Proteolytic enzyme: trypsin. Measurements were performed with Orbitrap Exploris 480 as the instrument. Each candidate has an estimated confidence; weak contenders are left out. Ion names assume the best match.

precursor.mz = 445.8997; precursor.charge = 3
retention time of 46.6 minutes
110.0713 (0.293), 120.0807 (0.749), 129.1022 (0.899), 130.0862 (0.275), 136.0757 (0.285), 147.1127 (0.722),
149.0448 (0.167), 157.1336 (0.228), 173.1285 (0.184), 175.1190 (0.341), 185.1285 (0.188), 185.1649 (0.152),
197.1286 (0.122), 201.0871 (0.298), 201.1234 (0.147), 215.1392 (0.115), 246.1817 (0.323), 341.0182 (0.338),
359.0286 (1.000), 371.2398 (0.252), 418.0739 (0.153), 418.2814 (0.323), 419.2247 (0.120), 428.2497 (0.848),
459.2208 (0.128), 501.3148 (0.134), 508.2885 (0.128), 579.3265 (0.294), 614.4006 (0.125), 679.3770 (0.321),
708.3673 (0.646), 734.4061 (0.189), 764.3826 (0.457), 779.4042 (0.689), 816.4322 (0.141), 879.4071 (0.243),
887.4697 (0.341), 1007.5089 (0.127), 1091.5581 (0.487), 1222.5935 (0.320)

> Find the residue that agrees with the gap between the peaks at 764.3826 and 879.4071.
Gap 115.0245: aspartate (D), residue mass 115.0269.

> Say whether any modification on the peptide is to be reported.
Modifications to report: none.

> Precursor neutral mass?
The calculation (m/z − 1.00728) × 3 returns 1334.677 Da.

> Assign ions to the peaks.
y1 = 147.11, y6 = 764.38, y7 = 879.41, y8 = 1007.51, y11 = 1222.59, b2 = 201.12, y1-H2O = 129.10, y1-NH3 = 130.09, a2 = 173.13, imm. Y = 136.08

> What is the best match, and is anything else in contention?
LSGAKDPDEYLK
Match probability: 0.99

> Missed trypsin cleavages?
Uncut after K5; total 1.

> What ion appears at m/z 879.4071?
The ion observed at m/z 879.4071 is y7. It represents the last 7 residues (DPDEYLK), charge 1+.